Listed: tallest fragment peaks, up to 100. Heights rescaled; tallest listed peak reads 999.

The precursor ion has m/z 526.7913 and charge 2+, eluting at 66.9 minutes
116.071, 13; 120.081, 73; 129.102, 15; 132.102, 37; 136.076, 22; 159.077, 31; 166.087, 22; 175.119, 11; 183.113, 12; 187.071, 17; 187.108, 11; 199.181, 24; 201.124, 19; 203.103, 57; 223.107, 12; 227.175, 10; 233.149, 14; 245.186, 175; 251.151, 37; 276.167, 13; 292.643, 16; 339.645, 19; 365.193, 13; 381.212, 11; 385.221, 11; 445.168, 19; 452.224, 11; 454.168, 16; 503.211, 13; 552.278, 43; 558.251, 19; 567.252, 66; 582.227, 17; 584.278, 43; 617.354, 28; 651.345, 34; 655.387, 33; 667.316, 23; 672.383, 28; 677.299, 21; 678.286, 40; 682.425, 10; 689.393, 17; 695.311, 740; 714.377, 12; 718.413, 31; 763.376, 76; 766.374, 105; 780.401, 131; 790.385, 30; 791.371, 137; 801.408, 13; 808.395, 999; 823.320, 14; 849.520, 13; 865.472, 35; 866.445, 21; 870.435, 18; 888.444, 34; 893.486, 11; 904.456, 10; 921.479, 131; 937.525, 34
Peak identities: 808.395 [b7], 695.311 [b6], 245.186 [y2], 791.371 [b7-NH3], 780.401 [a7], 921.479 [b8], 567.252 [b5], 678.286 [b6-NH3], 251.151 [b2], 132.102 [y1], 790.385 [b7-H2O], 667.316 [a6], 677.299 [b6-H2O], 445.168 [internal-NSDQ], 339.645 [b6-NH3²⁺], 454.168 [internal-HNSD], 365.193 [b3], 452.224 [b4], 893.486 [a8], 904.456 [b8-NH3], 227.175 [y2-H2O]
Leading candidate: IHNSDQILL (very strong, 99%)
Formula: C46H77N13O15
Monoisotopic mass: 1051.5662 Da
Precursor mass error: +1.7 ppm
Explained intensity: 71%
Bond coverage: 7 of 8
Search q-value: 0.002
Protein match: Metastasis-associated in colon cancer protein 1 (MACC1, Q6ZN28)
Order not shown by the fragments: I1-H2

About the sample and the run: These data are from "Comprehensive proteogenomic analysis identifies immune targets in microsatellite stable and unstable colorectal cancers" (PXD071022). Species sampled: Homo sapiens. Experimental condition: material: primary tumor tissue (colon); clinical group: colorectal adenocarcinoma; extract: HLA class I peptides (W6/32 immunoprecipitation). Undigested sample; no protease applied. Analysis was carried out on Orbitrap Ascend.